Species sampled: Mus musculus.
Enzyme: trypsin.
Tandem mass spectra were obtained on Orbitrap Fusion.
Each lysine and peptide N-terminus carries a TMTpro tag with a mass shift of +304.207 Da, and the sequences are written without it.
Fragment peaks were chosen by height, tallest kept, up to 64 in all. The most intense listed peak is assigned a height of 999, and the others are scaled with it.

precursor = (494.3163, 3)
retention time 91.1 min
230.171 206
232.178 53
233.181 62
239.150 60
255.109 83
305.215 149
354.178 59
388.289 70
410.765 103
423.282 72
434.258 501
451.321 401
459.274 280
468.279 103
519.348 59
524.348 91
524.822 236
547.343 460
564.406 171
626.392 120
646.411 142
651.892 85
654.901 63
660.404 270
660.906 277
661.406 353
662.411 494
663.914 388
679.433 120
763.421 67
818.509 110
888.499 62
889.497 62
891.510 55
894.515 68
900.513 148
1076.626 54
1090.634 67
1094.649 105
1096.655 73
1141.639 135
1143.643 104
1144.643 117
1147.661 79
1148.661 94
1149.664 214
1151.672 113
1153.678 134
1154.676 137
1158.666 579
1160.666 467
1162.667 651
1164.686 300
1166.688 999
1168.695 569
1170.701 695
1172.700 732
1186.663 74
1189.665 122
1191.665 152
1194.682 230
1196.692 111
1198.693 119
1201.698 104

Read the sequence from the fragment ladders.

The precursor appears at m/z 494.3163 with charge 3+; its neutral mass is 1479.927 Da.

The y-ion series, read from the C-terminus, with a start of 19.018 (water plus a proton):
y1 451.321: +432.303 = K(+304.21)
y2 564.406: +113.085 = L/I
y3 679.433: +115.027 = D
From the final y ion to the full peptide (MH+): 801.50 = an unresolved gap

With a proton (1.007) as the starting point, the b ladder from the N-terminus reads:
b1 434.258: +433.251 = E with the terminal +304.21
b2 547.343: +113.085 = L/I
b3 646.411: +99.068 = V

From b 646.411, y 679.433 and the neutral mass: 156.10 = R

So the match is EIVRDIK, and its mass works out to 1479.927 Da. The steps do not tell L from I, so the letters chosen there are not shown by the ladders.

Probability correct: 99%
Assigned peaks: 305.215 cleaved tag | 434.258 b1 | 451.321 y1 | 459.274 b5^2+ | 519.348 a2 | 524.348 y6^2+ | 547.343 b2 | 564.406 y2 | 646.411 b3 | 662.411 y3-17 | 679.433 y3 | 818.509 y4-17 | 900.513 b5-17